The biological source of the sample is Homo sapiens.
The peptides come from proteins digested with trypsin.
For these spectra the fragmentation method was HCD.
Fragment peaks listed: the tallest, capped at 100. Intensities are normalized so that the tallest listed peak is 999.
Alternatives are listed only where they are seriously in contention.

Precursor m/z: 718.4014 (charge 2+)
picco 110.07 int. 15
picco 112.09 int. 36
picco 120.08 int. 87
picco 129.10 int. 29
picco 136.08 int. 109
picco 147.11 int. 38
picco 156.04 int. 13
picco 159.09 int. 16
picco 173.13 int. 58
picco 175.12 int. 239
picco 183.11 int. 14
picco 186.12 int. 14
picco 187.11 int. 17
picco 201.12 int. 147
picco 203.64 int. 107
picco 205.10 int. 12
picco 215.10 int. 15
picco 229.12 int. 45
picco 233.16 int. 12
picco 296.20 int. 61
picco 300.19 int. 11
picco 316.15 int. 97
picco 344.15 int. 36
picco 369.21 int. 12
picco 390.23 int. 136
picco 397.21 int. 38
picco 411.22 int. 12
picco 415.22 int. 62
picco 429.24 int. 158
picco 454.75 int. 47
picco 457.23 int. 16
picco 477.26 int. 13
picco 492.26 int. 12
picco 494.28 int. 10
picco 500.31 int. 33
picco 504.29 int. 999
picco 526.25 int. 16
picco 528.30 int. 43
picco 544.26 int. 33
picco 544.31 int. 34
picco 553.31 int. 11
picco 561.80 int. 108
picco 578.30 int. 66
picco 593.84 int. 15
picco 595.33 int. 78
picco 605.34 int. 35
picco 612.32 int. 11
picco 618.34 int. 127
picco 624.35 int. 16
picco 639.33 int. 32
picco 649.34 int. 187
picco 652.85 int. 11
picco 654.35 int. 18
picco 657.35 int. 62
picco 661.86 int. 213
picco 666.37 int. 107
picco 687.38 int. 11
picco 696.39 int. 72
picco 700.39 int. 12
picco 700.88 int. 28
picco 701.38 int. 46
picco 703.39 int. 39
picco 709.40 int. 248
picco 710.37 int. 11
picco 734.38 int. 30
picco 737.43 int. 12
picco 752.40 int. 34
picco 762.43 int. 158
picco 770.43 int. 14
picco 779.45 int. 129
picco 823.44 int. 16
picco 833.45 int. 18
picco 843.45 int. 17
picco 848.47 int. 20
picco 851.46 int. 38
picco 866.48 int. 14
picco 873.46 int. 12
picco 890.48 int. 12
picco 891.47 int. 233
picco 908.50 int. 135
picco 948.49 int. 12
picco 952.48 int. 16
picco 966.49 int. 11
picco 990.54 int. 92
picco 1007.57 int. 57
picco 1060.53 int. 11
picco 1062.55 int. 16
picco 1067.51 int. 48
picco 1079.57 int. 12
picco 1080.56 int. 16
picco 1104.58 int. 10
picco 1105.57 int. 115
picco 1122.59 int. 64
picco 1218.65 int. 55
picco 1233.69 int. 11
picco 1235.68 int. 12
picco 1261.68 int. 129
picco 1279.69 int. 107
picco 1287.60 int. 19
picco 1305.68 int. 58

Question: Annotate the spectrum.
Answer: 112.09 Imm-R-NH3, 136.08 Imm-Y, 173.13 a2, 175.12 y1, 183.11 b2-H2O, 187.11 int. DV-CO, 201.12 b2, 215.10 int. DV, 229.12 int. LD, 296.20 b3-H2O, 316.15 int. SLD, 344.15 int. DVE, 390.23 y6++, 411.22 b4-H2O, 415.22 int. SLDV, 429.24 b4, 454.75 y7++, 457.23 int. LDVE, 477.26 y3-NH3, 492.26 int. ATYR, 494.28 y3, 500.31 a5, 504.29 y8++, 528.30 b5, 561.80 y9++, 578.30 y4-NH3, 595.33 y4, 618.34 y10++, 639.33 b6-H2O, 649.34 y5-NH3, 652.85 y11-H2O++, 657.35 b6, 661.86 y11++, 666.37 y5, 709.40 prec-H2O++, 762.43 y6-NH3, 770.43 b7, 779.45 y6, 890.48 y7-H2O, 891.47 y7-NH3, 908.50 y7, 990.54 y8-NH3, 1007.57 y8, 1104.58 y9-H2O, 1122.59 y9, 1218.65 y10-NH3, 1233.69 a11, 1235.68 y10, 1261.68 b11, 1305.68 y11-NH3

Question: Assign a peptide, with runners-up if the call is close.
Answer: LSLDVEIATYRR [99%]

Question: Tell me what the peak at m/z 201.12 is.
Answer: The annotation at m/z 201.12 is b2, which stands for the first 2 residues (LS), charge 1+.

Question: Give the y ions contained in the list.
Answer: y1, y3, y4, y5, y6, y7, y8, y9, y10 and y11.